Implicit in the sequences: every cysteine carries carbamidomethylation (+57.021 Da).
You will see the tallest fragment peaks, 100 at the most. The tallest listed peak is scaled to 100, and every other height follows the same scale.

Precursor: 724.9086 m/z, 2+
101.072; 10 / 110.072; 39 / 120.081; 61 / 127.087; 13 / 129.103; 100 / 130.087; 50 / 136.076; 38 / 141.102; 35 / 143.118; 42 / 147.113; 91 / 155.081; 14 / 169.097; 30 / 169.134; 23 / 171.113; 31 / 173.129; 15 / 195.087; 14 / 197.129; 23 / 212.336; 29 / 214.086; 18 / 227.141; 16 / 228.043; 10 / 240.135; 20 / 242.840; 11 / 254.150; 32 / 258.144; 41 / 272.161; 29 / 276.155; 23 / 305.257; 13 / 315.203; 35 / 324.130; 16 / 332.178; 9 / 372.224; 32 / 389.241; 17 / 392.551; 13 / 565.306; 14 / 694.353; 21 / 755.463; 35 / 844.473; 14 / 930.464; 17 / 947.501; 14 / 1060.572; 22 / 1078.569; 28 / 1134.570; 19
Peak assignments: 129.103 = y1-H2O, 147.113 = y1, 130.087 = y1-NH3, 143.118 = a2, 258.144 = y2-H2O, 110.072 = immonium H, 755.463 = y7, 254.150 = b3-H2O, 171.113 = b2, 272.161 = b3, 1078.569 = y10, 276.155 = y2, 169.134 = internal-PV-CO, 197.129 = internal-PV, 1060.572 = b11, 694.353 = b7, 389.241 = y3, 324.130 = internal-GHE, 565.306 = b6, 947.501 = b10, 195.087 = internal-GH
Best match: GLTVGHEPVGIIEK (99%)
Theoretical neutral mass: 1447.8035 Da
Precursor error: -0.6 ppm
Matched intensity: 60%
Bond coverage: 9 of 13
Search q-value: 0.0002
Species: Cupriavidus necator
Precursor neutral mass: 1447.803 Da
Order not shown by the fragments: G1-L2, G5-H6, P8-G10

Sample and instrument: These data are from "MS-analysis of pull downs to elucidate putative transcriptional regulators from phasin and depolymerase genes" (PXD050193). The sample was obtained from Cupriavidus necator H16. Recorded for this sample: strain: Re2058/pCB113 (derived from H16); material: promoter pull-down eluate from crude protein extract; medium: mineral salts medium with canola oil and urea; treatment: promoter DNA pull-down. Peptides were produced with trypsin as the protease. The measurements were made on Q Exactive HF. Fragment m/z values are singly charged equivalents where a charge could be assigned, and as recorded otherwise.